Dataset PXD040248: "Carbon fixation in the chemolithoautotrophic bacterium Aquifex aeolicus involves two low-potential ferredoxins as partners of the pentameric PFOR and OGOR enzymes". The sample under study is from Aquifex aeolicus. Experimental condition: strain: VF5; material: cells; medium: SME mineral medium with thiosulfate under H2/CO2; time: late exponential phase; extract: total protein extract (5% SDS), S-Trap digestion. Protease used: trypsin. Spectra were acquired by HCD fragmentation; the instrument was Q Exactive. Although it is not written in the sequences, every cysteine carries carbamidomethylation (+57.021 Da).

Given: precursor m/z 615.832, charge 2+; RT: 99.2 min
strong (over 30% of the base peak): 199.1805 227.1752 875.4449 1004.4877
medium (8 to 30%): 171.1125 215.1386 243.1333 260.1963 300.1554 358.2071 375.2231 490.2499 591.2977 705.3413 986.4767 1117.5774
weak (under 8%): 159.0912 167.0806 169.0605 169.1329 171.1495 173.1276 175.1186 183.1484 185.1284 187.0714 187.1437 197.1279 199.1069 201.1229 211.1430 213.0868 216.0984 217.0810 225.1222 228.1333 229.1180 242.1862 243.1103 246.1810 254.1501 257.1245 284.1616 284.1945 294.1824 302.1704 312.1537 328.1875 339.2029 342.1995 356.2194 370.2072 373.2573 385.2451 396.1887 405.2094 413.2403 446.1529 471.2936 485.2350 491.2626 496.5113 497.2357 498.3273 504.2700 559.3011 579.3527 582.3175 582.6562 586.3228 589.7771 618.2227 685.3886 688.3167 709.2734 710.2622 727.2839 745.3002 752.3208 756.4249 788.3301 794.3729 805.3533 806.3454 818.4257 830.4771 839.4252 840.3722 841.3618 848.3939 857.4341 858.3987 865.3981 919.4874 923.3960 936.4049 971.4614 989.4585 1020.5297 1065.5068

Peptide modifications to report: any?
No modifications to list.

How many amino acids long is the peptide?
It has 11 residues.

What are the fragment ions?
m/z 260.20: y2 +LK
m/z 375.22: y3 +D
m/z 490.25: y4 +D
m/z 591.30: y5 +T
m/z 705.34: y6 +N
m/z 818.43: y7 +L
m/z 875.44: y8 +G
m/z 1004.49: y9 +E
m/z 1117.58: y10 +L
m/z 227.18: b2 +IL
m/z 356.22: b3 +E
m/z 413.24: b4 +G
m/z 971.46: b9
m/z 242.19: y2-H2O
m/z 688.32: y6-NH3
m/z 857.43: y8-H2O
m/z 986.48: y9-H2O
m/z 199.18: a2
m/z 385.25: a4
m/z 169.06: internal-EG-H2O
m/z 171.11: internal-GL
m/z 187.07: internal-EG
m/z 201.12: internal-DL-CO
m/z 215.14: internal-LE-CO
m/z 216.10: internal-NT
m/z 217.08: internal-TD
m/z 225.12: internal-LE-H2O
m/z 228.13: internal-LN
m/z 229.12: internal-DL
m/z 243.13: internal-LE
m/z 300.16: internal-LEG
m/z 446.15: internal-NTDD

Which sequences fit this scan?
ILEGLNTDDLK [99%]